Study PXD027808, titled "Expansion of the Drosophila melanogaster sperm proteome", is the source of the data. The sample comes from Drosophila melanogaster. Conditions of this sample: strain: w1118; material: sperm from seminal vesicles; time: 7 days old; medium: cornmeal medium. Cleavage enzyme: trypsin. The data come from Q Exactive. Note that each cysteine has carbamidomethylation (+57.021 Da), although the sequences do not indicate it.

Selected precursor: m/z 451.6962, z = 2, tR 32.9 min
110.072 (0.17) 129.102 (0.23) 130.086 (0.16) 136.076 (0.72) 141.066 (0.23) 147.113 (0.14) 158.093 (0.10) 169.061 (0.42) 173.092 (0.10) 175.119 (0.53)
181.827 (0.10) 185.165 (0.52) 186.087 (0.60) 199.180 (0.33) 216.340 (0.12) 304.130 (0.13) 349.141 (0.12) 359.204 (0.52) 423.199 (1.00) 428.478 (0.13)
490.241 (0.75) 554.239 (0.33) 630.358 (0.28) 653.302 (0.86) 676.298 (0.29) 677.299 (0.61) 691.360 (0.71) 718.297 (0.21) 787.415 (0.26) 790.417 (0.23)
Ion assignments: {"423.199": "y3", "490.241": "y4-CH4SO", "136.076": "immonium Y", "186.087": "b2", "175.119": "y1", "359.204": "y3-CH4SO", "169.061": "b2-NH3", "554.239": "y4", "158.093": "a2"}
Possible peptides:
1. ANYMTM[+15.9949]R - fairly confident
2. ANYM[+15.9949]TMR - doubtful
Elemental formula: C36H59N11O12S2; Calculated mass: 901.3786 Da; Precursor error: -0.8 ppm; Explained intensity: 46%; Backbone bonds with an ion: 4 of 6; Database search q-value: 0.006; From protein: Dynein axonemal heavy chain 7 (Dhc36C, A0A6H2EJG3); Protein positions: 105-111; Taxon: Drosophila melanogaster; Precursor neutral mass: 901.378 Da